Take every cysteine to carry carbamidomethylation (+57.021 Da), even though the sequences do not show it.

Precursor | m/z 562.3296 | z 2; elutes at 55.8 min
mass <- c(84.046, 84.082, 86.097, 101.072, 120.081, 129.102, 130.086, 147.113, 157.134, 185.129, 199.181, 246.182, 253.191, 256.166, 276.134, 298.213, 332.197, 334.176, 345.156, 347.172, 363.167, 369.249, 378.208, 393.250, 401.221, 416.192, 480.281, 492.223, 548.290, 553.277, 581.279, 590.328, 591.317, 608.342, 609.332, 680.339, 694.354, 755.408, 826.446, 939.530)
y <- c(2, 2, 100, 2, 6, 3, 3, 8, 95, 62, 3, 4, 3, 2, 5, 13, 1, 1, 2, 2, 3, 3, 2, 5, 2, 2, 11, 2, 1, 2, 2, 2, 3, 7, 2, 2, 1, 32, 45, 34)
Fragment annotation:
84.046 → immonium Q-NH3
84.082 → immonium K-NH3
86.097 → immonium L/I
101.072 → immonium Q
120.081 → immonium F
129.102 → y1-H2O+
130.086 → y1-NH3+
147.113 → y1+
157.134 → a2+
185.129 → b2+
246.182 → y2+
276.134 → internal FQ
298.213 → b3+
332.197 → internal IAF
334.176 → internal SFV
345.156 → internal FQS-H2O
347.172 → internal AFQ
363.167 → internal FQS
369.249 → b4+
378.208 → y6++
393.250 → y3+
480.281 → y4+
590.328 → y5-H2O+
591.317 → y5-NH3+
608.342 → y5+
755.408 → y6+
826.446 → y7+
939.530 → y8+
ID: AIIAFQSFVK
Estimated probability: 0.99
Mass error: +0.8 ppm
Matched intensity: 95%
Backbone bonds with an ion: 8 of 9
Organism: Photorhabdus laumondii
Precursor neutral mass: 1122.645 Da
Residues the ladder does not order: A1-I2

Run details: Taxon: Photorhabdus laumondii. The peptides come from proteins digested with trypsin. Instrument of acquisition: Q Exactive.